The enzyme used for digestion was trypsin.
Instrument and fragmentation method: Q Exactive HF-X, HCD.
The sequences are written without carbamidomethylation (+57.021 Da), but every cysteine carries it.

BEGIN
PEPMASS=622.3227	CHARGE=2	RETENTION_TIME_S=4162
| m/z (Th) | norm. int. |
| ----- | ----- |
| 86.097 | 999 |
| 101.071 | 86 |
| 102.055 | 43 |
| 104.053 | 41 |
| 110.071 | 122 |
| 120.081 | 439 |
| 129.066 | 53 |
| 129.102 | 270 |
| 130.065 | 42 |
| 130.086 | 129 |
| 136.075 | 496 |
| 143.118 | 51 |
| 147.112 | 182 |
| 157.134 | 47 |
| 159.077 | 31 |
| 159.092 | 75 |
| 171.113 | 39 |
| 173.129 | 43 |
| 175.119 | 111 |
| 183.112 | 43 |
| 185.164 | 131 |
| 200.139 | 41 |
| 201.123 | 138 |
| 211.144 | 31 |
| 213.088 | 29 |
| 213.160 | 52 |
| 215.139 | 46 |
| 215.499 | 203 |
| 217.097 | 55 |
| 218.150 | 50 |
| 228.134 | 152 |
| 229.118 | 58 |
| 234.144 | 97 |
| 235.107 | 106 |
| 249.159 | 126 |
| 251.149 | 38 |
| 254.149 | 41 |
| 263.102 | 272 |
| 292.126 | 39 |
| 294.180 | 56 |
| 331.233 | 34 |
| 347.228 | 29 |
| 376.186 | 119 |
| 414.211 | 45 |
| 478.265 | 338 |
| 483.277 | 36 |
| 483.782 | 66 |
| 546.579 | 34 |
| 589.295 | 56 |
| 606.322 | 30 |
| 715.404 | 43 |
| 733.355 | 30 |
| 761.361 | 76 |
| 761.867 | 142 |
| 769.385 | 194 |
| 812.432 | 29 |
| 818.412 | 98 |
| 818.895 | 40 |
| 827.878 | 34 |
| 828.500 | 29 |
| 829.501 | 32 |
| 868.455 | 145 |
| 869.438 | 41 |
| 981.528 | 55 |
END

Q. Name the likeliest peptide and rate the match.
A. FDIVYQPSFK (0.99)

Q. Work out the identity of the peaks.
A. 86.097 imm L/I | 101.071 imm Q | 120.081 imm F | 129.102 y1-H2O+ | 130.086 y1-NH3+ | 136.075 imm Y | 147.112 y1+ | 185.164 int. IV-CO | 201.123 int. DI-CO | 213.160 int. IV | 229.118 int. DI | 235.107 a2+ | 263.102 b2+ | 292.126 int. YQ | 294.180 y2+ | 376.186 b3+ | 478.265 y4+ | 589.295 y5-NH3+ | 606.322 y5+ | 769.385 y6+ | 868.455 y7+ | 981.528 y8+

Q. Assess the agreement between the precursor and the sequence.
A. Calculation gives m/z 622.3215, hence an error of +1.9 ppm.

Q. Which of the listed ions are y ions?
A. y1, y2, y4, y5, y6, y7 and y8.